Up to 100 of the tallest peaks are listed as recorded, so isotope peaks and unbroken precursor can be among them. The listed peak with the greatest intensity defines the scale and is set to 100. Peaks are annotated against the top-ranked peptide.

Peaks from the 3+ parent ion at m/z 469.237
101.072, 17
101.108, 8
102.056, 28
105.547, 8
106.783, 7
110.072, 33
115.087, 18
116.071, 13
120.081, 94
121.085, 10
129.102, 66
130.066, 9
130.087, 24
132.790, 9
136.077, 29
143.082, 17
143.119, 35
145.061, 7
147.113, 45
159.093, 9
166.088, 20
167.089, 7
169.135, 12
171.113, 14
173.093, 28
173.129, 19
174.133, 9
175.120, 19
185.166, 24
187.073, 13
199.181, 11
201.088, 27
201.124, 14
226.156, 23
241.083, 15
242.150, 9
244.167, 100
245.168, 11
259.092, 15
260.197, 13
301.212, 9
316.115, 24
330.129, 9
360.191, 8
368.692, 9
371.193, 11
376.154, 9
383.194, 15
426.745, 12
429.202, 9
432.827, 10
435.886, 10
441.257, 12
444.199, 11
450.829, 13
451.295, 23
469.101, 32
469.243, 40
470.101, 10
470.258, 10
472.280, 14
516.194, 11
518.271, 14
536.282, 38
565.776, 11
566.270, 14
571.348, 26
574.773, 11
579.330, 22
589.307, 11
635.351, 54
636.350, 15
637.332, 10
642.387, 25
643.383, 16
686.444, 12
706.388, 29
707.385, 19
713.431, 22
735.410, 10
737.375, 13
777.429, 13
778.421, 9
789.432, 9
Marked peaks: 129.102 y1-H2O | 635.351 y5 | 147.113 y1 | 536.282 y4 | 706.388 y6 | 173.093 a2 | 102.056 immonium E | 201.088 b2 | 571.348 y5-CH4SO | 642.387 y6-CH4SO | 130.087 y1-NH3 | 316.115 int EEG | 707.385 y6 isotope | 636.350 y5 isotope | 518.271 y4-H2O | 472.280 y4-CH4SO | 777.429 y7 | 260.197 y2 | 516.194 b5 | 371.193 int EGIA | 242.150 int GIA | 429.202 int EEGI | 330.129 b3 | 376.154 int VEM[Oxidation] | 101.108 immonium K
ID: AEEEGIAAVEM[Oxidation]LK
How sure: 99%
Also possible: none
PTMs: oxidation on M11; Formula: C59H100N14O23S; Theoretical neutral mass: 1404.6806 Da; Intensity explained: 35%; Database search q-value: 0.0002; Protein's organism: Saccharomyces cerevisiae; Order not fixed by the main ion series: A1-E2, E4-G5, E10-M11

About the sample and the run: Species sampled: Saccharomyces cerevisiae. Experimental condition: material: mitochondria; genotype: fmp40 deletion; method: Orbitrap Exploris 480, DDA positive mode. Peptides were generated by digestion with trypsin. Peptides were fragmented with HCD.